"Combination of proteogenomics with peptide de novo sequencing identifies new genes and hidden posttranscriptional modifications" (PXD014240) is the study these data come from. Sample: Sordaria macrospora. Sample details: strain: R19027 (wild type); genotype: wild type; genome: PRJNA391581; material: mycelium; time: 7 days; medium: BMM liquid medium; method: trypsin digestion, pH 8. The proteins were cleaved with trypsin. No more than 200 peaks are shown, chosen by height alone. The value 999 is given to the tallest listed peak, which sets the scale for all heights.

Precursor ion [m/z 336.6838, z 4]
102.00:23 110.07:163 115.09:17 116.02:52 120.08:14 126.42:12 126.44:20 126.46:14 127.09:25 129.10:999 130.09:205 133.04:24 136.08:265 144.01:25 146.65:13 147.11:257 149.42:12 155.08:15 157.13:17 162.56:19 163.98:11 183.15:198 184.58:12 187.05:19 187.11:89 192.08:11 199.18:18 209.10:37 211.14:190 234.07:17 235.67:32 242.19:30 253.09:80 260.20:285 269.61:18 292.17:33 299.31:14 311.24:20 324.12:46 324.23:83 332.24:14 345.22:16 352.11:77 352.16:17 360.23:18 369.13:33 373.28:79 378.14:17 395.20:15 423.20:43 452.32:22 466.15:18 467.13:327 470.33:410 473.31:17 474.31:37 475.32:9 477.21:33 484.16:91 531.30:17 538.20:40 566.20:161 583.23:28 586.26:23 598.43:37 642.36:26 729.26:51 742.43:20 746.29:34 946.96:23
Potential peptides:
  C[+57.0215]AHDVYKPILK (99%)
Monoisotopic mass: 1342.7067 Da
Precursor error: -0.5 ppm
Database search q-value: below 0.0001
Observed mass: 1342.706 Da
Explained peaks: 110.07 = imm. H; 129.10 = y1-H2O; 130.09 = y1-NH3; 133.04 = a1; 136.08 = imm. Y; 147.11 = y1; 235.67 = y4 2+; 242.19 = y2-H2O; 260.20 = y2; 324.23 = PIL internal; 369.13 = b3; 373.28 = y3; 423.20 = AHDV internal; 452.32 = y4-H2O; 466.15 = b4-H2O; 470.33 = y4; 484.16 = b4; 583.23 = b5; 598.43 = y5; 746.29 = b6